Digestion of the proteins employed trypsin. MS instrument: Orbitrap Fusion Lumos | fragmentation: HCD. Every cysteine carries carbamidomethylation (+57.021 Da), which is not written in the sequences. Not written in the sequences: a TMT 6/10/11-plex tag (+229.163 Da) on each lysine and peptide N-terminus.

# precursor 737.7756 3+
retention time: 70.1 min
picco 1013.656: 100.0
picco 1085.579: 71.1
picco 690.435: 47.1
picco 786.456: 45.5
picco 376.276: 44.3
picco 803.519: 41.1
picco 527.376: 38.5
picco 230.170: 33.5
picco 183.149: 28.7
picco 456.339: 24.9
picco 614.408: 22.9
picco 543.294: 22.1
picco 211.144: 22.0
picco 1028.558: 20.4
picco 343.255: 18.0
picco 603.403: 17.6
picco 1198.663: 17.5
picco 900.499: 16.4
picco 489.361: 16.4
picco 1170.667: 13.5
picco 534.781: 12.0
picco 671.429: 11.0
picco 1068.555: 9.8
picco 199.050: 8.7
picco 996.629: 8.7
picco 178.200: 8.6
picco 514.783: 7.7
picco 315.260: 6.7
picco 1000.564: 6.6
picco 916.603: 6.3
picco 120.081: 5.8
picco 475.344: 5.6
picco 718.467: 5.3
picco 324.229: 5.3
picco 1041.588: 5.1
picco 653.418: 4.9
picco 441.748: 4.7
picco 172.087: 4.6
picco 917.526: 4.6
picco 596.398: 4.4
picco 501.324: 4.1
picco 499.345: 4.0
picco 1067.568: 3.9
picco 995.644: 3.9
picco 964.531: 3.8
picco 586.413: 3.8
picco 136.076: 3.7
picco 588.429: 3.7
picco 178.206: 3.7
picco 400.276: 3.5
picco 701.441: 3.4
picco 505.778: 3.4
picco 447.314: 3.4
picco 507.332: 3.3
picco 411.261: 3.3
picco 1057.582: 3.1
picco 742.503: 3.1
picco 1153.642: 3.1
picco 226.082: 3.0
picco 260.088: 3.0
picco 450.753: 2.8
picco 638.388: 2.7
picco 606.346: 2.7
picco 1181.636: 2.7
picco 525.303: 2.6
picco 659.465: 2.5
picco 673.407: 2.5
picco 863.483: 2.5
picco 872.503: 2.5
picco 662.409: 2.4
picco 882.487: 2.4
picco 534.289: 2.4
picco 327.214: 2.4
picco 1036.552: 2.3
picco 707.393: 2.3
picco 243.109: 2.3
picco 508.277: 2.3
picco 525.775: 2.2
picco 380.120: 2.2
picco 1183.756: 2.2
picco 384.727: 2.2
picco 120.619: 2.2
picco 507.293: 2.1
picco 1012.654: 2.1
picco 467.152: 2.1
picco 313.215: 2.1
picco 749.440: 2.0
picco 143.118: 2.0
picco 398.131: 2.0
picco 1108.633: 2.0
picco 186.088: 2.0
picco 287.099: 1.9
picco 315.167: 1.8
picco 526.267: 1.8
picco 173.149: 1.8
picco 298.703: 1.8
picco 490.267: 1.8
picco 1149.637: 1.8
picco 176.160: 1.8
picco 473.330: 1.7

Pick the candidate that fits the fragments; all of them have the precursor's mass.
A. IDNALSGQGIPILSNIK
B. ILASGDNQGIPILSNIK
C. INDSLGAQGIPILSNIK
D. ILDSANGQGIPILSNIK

The answer is B. Matched b and y ion counts: 14 for A, 19 for B, 14 for C and 15 for D.

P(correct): 0.99
Fragment annotation:
- y1, 376.28
- y2, 489.36
- y3, 603.40
- y4, 690.44
- y5, 803.52
- y6, 916.60
- y7, 1013.66
- y7²⁺, 507.33
- y9, 1183.76
- b1, 343.26
- b2, 456.34
- b3, 527.38
- b4, 614.41
- b5, 671.43
- b6, 786.46
- b7, 900.50
- b8, 1028.56
- b9, 1085.58
- b10, 1198.66
- y4-NH3, 673.41
- y7-H2O, 995.64
- y7-NH3, 996.63
- b4-H2O, 596.40
- b5-H2O, 653.42
- b7-H2O, 882.49
- b9-H2O, 1067.57
- b9-NH3, 1068.56
- b10-NH3, 1181.64
- a1, 315.26
- a4, 586.41
- a7, 872.50
- a8, 1000.56
- a9, 1057.58
- a10, 1170.67
- IP-CO internal, 183.15
- QG internal, 186.09
- IP internal, 211.14
- NQ internal, 243.11
- SGD internal, 260.09
- GDN internal, 287.10
- LSN internal, 315.17
- IPI internal, 324.23
- PILS internal, 411.26
- PILSN internal, 525.30
- PILSNI internal, 638.39
- whole tag, 230.17